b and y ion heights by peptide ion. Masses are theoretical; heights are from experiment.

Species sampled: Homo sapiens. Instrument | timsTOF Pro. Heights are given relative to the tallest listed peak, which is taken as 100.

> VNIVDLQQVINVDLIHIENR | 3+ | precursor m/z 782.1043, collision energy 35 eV
214.119	59	b2
289.162	59	y2
327.203	38	b3
418.204	61	y3
426.271	47	b4
531.289	15	y4
541.298	40	b5
611.831	65	y10^2
654.382	17	b6
668.347	100	y5
668.373	14	y11^2
717.907	34	y12^2
781.432	51	y6
781.936	39	y13^2
782.441	41	b7
845.965	17	y14^2
902.507	51	y15^2
910.499	24	b8
960.021	39	y16^2
1009.543	17	y8
1009.555	39	y17^2
1009.568	25	b9
1066.097	34	y18^2
1108.611	35	y9
1123.119	18	y19^2
1222.654	48	y10
1335.738	7	y11
1335.763	50	b12
1434.806	18	y12
1450.790	20	b13
1562.865	59	y13

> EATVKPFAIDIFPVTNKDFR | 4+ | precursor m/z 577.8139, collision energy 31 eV
322.187	46	y2
437.214	36	y3
488.764	100	y8^2
562.298	78	y9^2
679.352	57	y5
780.400	9	y6
976.521	35	y8
1123.589	30	y9

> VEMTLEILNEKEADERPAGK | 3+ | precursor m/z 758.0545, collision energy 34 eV
229.118	100	b2
360.159	42	b3
461.206	36	b4
574.291	65	b5
657.368	70	y6
672.331	42	y12^2
703.333	10	b6
715.366	27	b12^2
728.873	36	y13^2
772.395	54	y7
785.415	37	y14^2
816.417	25	b7
849.936	44	y15^2
906.479	99	y16^2
929.501	37	b8
957.002	59	y17^2
1022.523	54	y18^2
1087.044	39	y19^2
1229.612	17	y11
1343.655	23	y12
1569.823	11	y14

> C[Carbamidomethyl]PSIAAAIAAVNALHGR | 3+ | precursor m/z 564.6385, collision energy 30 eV
345.123	14	b3
369.199	57	y3
383.720	70	y7^2
458.207	45	b4
482.283	58	y4
511.299	100	y10^2
529.244	26	b5
546.817	47	y11^2
553.320	47	y5
600.281	20	b6
617.854	49	y13^2
667.363	58	y6
671.318	82	b7
766.432	24	y7
766.439	38	y16^2
784.402	11	b8
837.469	25	y8
908.506	55	y9
926.476	33	b10
1021.590	22	y10

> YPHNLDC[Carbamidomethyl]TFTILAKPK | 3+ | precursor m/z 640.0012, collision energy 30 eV
372.261	13	y3
443.298	67	y4
556.382	100	y5
625.309	76	b5
669.466	13	y6
738.353	58	b12^2
740.336	28	b6
770.513	61	y7
917.582	80	y8
1001.415	11	b8
1249.531	67	b10

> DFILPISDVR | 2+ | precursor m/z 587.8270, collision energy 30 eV
263.103	40	b2
274.187	15	y2
376.187	21	b3
389.214	13	y3
476.246	30	y4
489.271	13	b4
586.324	14	b5
589.330	3	y5
686.383	100	y6
799.467	15	y7
912.551	10	y8

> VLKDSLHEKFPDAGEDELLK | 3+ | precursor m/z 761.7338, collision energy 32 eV
456.282	80	b4
461.753	38	b8^2
502.324	23	y4
525.801	88	b9^2
543.314	36	b5
543.769	93	y10^2
599.335	100	b10^2
617.304	19	y11^2
617.350	13	y5
647.861	17	b11^2
656.398	47	b6
681.351	36	y12^2
705.375	42	b12^2
740.893	51	b13^2
745.872	54	y13^2
746.393	7	y6
793.457	34	b7
803.415	33	y7
814.402	43	y14^2
874.452	14	y8
914.460	46	y16^2
922.499	6	b8
955.960	17	b17^2
971.973	38	y17^2
989.479	8	y9
1012.502	22	b18^2
1036.021	8	y18^2
1050.594	44	b9
1069.044	41	b19^2
1086.531	57	y10
1197.663	13	b10
1233.600	19	y11

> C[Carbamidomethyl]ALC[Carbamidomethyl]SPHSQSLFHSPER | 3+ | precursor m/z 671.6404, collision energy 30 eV
232.075	84	b2
345.159	60	b3
386.690	9	y6^2
401.214	65	y3
413.670	31	b7^2
486.749	59	y8^2
488.246	34	y4
505.190	19	b4
550.778	47	y9^2
564.732	64	b10^2
592.222	42	b5
594.294	55	y10^2
625.305	64	y5
662.823	82	y11^2
711.350	45	y12^2
754.866	56	y13^2
772.374	45	y6
826.333	34	b7
834.881	82	y14^2
891.423	74	y15^2
926.942	100	y16^2
972.490	38	y8
1100.548	26	y9
1128.456	29	b10
1187.580	74	y10
1241.540	9	b11
1421.692	11	y12
1508.724	60	y13

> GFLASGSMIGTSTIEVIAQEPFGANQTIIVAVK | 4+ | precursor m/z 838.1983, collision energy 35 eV
416.287	77	y4
529.371	59	y5
533.272	100	b6
642.455	47	y6
1109.530	16	b12

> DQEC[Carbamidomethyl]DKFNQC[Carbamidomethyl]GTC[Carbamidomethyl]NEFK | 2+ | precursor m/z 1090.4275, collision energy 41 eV
648.193	61	b5
697.297	69	y5
855.367	75	y7
1037.399	100	b8
1165.458	72	b9
1257.499	75	y10

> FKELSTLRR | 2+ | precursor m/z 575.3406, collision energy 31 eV
276.171	100	b2
405.213	40	b3
545.352	69	y4
605.329	11	b5
632.384	11	y5
745.468	31	y6
819.461	12	b7
874.510	62	y7
975.562	38	b8

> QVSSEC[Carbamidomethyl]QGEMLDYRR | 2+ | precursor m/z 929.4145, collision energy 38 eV
494.283	36	y3
609.310	74	y4
691.272	100	b6
1364.546	87	b12
1456.631	62	y11

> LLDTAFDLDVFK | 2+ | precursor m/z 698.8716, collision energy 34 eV
227.175	100	b2
294.181	26	y2
342.202	38	b3
393.250	36	y3
443.250	53	b4
508.277	26	y4
514.287	30	b5
621.361	89	y5
736.388	39	y6
776.383	38	b7
883.456	78	y7
954.493	22	y8
1004.494	10	b9
1055.541	83	y9
1103.562	52	b10
1170.568	74	y10
1283.652	55	y11